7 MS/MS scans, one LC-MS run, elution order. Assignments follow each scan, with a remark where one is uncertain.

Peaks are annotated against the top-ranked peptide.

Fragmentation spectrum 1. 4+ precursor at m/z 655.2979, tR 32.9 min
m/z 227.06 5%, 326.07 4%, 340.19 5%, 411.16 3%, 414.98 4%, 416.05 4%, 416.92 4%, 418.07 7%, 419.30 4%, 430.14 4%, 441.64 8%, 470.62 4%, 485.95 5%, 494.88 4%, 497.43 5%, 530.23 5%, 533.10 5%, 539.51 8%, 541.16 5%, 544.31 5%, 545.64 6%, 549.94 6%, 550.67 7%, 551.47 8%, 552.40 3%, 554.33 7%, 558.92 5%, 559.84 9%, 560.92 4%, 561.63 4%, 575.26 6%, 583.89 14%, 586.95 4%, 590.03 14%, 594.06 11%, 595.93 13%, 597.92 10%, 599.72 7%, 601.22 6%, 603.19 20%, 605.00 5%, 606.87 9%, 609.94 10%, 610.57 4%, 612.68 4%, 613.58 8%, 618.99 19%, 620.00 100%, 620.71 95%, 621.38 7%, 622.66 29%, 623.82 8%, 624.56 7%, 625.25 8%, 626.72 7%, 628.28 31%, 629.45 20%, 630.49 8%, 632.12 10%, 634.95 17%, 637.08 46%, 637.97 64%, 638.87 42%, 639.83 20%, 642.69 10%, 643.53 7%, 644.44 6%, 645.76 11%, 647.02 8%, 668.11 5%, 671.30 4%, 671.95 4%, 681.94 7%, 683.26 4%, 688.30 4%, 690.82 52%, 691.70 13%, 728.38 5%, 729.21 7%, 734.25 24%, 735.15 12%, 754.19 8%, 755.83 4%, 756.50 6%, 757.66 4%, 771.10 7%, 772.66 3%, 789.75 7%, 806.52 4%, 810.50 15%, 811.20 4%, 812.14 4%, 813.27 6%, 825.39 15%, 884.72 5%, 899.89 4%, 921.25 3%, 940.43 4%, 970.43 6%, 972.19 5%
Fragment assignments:
810.50	y8
970.43	y9
620.00	y11++
940.43	b9
539.51	b10++
690.82	b13++
590.03	b11++ or y6
622.66	b17+++ or y17+++
Top candidate: (+57.02)-AVGRLEAVSHTSDMHC(+57.02)GYGDSPSK - 50%; AVGRLE(+57.02)AVSHTSDMHC(+57.02)GYGDSPSK - 10%
The site of the modification is ambiguous.

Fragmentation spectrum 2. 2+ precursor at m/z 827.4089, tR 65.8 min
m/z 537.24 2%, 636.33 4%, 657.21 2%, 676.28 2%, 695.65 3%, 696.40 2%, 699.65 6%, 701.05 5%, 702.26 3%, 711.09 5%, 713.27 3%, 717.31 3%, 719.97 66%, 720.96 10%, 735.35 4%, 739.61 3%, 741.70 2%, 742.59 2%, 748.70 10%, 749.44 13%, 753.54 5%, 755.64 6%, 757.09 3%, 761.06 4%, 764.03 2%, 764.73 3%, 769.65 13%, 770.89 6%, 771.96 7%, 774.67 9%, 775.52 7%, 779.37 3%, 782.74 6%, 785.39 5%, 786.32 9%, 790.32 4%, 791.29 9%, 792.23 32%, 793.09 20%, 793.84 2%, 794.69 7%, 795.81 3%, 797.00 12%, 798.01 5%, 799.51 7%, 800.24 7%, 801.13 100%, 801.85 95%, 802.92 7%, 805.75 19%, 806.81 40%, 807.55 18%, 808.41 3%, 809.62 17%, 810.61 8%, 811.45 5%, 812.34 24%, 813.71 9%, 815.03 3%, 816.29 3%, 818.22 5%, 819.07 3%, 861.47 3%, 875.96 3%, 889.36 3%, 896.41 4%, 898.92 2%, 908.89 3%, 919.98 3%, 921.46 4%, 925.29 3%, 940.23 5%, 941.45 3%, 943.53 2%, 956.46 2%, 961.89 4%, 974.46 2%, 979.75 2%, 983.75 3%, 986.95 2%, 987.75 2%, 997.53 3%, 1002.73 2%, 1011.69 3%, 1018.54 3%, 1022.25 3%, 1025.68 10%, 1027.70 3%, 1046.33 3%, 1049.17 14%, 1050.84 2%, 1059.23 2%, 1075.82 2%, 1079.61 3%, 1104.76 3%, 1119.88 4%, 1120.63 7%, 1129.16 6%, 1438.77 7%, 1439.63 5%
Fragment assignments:
537.24	y5
636.33	y6
735.35	y7
806.81	y8
1079.61	y11
1438.77	y14
719.97	y14++
676.28	b6
1018.54	b10
1439.63	y14 iso1
Top candidate: (+57.02)-SAPDFTATAVVDGAFK - 40%

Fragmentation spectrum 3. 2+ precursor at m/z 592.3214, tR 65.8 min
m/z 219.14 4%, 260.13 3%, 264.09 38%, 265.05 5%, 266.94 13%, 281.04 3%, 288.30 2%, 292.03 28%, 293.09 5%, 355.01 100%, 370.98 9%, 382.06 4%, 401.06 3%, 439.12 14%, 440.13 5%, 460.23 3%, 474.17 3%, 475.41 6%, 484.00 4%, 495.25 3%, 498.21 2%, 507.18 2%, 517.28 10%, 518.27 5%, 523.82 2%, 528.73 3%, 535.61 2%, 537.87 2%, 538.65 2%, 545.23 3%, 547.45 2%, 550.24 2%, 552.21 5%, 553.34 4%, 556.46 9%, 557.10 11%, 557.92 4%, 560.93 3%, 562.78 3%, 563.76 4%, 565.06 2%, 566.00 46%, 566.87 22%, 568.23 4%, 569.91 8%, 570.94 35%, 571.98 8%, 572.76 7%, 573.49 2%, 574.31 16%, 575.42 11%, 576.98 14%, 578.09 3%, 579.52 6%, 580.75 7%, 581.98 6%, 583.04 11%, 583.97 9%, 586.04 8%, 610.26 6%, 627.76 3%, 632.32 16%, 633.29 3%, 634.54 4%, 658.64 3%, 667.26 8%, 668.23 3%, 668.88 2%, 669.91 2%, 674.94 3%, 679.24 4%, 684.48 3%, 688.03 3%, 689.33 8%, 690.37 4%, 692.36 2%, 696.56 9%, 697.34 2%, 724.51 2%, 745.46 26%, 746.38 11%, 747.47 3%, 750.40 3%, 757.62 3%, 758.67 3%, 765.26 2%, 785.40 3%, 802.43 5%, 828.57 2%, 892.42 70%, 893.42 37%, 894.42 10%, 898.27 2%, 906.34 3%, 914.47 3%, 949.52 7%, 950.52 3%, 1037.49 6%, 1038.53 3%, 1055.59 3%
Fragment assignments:
260.13	y2
460.23	y4
517.28	y5
632.32	y6
745.46	y7
892.42	y8
1055.59	y9
292.03	b2
439.12	b3
552.21	b4
667.26	b5
906.34	b8-H2O
264.09	a2
440.13	b3 iso1
633.29	y6 iso1
668.23	b5 iso1
746.38	y7 iso1
893.42	y8 iso1
Top candidate: (+57.02)-AYFLDGSLLK - 80%

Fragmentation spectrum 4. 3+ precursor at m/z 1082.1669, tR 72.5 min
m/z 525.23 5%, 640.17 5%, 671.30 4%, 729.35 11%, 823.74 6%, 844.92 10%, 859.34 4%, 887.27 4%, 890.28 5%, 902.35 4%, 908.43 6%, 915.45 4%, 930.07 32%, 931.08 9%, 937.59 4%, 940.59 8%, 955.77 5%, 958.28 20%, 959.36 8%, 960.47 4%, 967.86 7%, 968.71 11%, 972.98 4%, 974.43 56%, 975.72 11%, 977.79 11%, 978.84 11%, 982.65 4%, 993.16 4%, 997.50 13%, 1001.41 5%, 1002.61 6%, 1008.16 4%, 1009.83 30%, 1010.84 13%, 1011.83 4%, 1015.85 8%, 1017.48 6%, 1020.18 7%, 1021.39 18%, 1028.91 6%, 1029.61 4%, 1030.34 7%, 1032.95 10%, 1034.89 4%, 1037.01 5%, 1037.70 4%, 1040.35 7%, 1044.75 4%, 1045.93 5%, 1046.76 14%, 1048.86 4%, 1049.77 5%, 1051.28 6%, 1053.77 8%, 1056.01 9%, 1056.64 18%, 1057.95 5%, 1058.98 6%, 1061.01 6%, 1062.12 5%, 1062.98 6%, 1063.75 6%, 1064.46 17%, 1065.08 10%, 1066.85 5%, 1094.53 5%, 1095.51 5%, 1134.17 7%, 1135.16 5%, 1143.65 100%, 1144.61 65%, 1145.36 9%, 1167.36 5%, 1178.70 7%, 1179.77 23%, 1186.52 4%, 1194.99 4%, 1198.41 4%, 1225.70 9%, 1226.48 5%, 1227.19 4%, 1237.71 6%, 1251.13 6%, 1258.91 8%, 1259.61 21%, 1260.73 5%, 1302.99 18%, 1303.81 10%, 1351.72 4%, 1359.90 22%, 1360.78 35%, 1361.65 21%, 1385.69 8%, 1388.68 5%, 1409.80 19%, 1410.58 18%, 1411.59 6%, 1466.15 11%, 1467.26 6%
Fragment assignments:
671.30	y6
930.07	y16++
1009.83	y17++
1143.65	y20++
1302.99	y23++
1359.90	y24++
1409.80	y25++
1466.15	y26++
977.79	y26+++
525.23	b6
958.28	b10
1225.70	b13
1385.69	b14
959.36	b10 iso1
Top candidate: ALGALVDSC(+57.02)APGLC(+57.02)PDWDSWDASKPVN(+0.98)NAR selected as M+1 - 45%; ALGALVDSC(+57.02)APGLC(+57.02)PDWDSWDASKPVNN(+0.98)AR selected as M+1 - 40%

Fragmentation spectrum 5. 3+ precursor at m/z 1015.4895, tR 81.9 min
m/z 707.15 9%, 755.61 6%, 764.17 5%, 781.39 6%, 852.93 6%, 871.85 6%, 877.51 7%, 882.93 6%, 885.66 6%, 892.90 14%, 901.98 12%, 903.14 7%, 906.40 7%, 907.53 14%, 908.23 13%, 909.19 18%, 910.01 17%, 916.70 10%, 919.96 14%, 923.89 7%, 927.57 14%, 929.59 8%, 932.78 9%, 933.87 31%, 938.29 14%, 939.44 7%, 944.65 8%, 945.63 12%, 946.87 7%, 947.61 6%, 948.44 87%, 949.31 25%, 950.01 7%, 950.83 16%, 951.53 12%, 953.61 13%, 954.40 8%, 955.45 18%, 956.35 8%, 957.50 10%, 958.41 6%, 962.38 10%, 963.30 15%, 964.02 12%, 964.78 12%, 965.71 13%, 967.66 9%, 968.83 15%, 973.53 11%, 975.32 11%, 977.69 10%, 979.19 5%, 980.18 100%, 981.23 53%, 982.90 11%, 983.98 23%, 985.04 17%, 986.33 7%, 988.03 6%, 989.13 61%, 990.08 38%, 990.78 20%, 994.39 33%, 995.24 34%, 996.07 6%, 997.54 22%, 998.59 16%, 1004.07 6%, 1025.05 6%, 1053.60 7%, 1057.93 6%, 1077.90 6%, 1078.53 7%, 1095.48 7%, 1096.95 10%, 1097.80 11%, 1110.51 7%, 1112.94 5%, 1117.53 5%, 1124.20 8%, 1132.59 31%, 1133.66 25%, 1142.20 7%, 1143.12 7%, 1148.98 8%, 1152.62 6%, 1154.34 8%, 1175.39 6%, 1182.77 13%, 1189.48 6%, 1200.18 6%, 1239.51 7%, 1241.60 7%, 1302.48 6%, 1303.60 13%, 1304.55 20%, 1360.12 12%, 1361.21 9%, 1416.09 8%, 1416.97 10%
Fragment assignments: -
Top candidate: no peptide assigned

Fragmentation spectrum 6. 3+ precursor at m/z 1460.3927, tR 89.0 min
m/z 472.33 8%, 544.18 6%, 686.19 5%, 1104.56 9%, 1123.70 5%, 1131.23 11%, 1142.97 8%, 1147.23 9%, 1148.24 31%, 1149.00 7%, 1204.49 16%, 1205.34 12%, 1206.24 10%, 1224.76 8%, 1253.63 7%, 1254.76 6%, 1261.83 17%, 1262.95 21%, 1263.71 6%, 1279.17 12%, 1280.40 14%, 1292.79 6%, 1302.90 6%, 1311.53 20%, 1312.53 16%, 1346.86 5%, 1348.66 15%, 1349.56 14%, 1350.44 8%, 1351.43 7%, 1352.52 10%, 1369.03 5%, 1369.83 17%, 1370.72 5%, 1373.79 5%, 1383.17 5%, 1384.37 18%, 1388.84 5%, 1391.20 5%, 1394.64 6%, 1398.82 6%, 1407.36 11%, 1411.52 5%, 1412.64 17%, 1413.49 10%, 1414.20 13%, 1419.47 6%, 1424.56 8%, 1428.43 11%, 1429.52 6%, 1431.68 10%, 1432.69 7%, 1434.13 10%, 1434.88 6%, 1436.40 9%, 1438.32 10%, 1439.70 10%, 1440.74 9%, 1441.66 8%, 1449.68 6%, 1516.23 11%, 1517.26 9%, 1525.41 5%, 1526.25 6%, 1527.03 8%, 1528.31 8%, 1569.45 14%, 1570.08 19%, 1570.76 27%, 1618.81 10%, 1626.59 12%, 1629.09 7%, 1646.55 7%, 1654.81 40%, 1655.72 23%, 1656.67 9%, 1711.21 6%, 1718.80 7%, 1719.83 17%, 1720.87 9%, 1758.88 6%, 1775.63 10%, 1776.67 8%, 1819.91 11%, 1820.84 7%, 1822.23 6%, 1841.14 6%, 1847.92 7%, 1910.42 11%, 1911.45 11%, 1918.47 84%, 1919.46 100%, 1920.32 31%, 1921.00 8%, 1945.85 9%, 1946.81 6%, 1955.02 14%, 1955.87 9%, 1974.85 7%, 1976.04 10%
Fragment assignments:
472.33	y4
1348.66	y11
1148.24	y19++
1204.49	y20++
1369.03	y23++
1412.64	y24++
1526.25	y26++
1570.08	y27++
1626.59	y28++
1654.81	y29++
1719.83	y30++
1918.47	y34++
1974.85	y35++
1384.37	y37+++
544.18	b5
1388.84	b26++
1516.23	b28++
1424.56	b14-H2O
1104.56	y9-H2O or y18++
1349.56	y11 iso1
Top candidate: TQSNLPTSLEGLSNLSDVDLSC(+57.02)N(+0.98)DLTRVPEC(+57.02)LYTLPSLR - 75%

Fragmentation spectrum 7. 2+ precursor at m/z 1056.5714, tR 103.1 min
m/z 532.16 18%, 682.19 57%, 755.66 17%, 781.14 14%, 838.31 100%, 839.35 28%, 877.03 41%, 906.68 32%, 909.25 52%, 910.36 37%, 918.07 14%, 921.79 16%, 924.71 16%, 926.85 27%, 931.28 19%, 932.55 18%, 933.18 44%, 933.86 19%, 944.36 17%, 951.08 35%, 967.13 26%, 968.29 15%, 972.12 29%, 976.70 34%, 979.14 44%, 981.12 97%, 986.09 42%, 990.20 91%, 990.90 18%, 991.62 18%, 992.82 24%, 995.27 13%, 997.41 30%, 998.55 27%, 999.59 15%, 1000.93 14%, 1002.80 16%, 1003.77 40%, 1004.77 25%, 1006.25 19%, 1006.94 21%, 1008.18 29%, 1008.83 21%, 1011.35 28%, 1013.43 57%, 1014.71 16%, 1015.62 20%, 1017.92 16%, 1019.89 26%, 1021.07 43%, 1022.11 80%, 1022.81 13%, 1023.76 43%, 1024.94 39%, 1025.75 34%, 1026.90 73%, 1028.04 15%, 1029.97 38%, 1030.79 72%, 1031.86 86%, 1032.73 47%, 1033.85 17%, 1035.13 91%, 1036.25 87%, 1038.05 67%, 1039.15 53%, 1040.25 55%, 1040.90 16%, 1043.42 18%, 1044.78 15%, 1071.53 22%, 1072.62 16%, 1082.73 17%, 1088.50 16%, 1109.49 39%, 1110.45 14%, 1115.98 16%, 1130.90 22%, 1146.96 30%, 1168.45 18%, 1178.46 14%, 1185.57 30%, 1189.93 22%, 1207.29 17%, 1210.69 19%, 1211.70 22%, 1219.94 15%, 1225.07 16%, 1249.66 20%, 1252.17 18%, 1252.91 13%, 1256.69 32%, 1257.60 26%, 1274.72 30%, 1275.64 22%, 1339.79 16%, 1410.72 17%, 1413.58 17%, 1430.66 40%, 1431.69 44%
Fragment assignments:
682.19	y6
781.14	y7
838.31	y8
909.25	y9
1109.49	y11
1210.69	y12
1410.72	y14
532.16	b5
1274.72	b13
1430.66	b15
839.35	y8 iso1
910.36	y9 iso1
1110.45	y11 iso1
1275.64	b13 iso1
1431.69	b15 iso1
Top candidate: GTFLLGLAETSLAGVANHLLD - 99%

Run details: Proteins were cut into peptides with trypsin. The fragments were produced by CID. Low-resolution MS/MS; allow 0.5 m/z on fragment masses.